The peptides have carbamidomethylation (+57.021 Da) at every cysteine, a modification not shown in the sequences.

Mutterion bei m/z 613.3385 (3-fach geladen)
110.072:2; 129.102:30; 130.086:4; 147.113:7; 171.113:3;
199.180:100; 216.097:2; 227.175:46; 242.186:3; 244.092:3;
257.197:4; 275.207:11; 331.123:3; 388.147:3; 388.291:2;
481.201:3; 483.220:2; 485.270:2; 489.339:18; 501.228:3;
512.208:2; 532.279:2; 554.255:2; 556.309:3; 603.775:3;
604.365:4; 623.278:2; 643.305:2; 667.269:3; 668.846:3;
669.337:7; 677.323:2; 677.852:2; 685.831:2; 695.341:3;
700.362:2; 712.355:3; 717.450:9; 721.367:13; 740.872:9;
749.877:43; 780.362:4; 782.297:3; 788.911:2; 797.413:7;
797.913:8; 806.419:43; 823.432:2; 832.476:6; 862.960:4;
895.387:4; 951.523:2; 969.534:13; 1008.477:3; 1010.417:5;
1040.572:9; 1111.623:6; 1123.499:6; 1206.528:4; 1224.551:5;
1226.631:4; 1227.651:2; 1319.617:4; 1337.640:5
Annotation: y1 (147.113) | y2 (275.207) | y3 (388.291) | y4 (489.339) | y5 (604.365) | y6 (717.450) | y7 (832.476) | y8 (969.534) | y8++ (485.270) | y9 (1040.572) | y10++ (556.309) | y11 (1226.631) | y12++ (677.852) | y13++ (721.367) | y14++ (749.877) | y15++ (806.419) | y16++ (862.960) | b2 (227.175) | y1-H2O (129.102) | y1-NH3 (130.086) | y2-H2O (257.197) | y8-H2O (951.523) | y12-H2O++ (668.846) | y12-NH3++ (669.337) | y13-H2O++ (712.355) | y14-H2O++ (740.872) | y15-H2O++ (797.413) | y15-NH3++ (797.913) | a2 (199.180) | internal-LG (171.113) | internal-SQ (216.097) | internal-LK (242.186) | internal-QD (244.092) | internal-SQD (331.123) | internal-GSQD (388.147) | internal-HDLD (481.201) | immonium H (110.072)
Candidates:
* LLLGSQDAAHDLDTLKK, probability 99%
Monoisotopic mass: 1836.9945 Da | Error: -0.5 ppm | Explained intensity: 84% | Order not fixed by the main ion series: none

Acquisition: The material is from Homo sapiens. Fragmented by HCD.